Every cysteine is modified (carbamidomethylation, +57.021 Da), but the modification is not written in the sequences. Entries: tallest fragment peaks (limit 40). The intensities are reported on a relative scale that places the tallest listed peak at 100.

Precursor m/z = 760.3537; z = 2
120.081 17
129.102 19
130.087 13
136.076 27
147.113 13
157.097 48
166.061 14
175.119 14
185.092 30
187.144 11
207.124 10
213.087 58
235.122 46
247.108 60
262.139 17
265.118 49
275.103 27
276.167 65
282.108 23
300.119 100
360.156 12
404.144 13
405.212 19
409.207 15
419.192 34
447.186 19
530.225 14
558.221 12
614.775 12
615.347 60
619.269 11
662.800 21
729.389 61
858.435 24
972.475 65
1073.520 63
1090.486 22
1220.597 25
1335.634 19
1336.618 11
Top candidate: SPDFTNENPLETR [99%]
Modifications: none | Molecular formula: C64H98N18O25 | Calculated monoisotopic mass: 1518.6951 Da | Explained intensity: 63% | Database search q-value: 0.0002 | Measured neutral mass: 1518.693 Da | Order not fixed by the main ion series: S1-P2, P9-L10
Interpreted peaks:
175.119  y1
276.167  y2
405.212  y3
615.347  y5
729.389  y6
858.435  y7
972.475  y8
1073.520  y9
1220.597  y10
185.092  b2
300.119  b3
447.186  b4
282.108  b3-H2O
530.225  b5-H2O
157.097  a2
419.192  a4
213.087  int. PD
360.156  int. PDF
120.081  imm F

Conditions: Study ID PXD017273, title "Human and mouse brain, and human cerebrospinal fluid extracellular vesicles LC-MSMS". Organisms in this study: Homo sapiens and Mus musculus. The sample: material: cerebrospinal fluid extracellular vesicles; extract: phosphatidylserine affinity capture (MagCapture), in-gel digestion. Enzymatic digestion was performed using trypsin. Acquired on Q Exactive HF with HCD.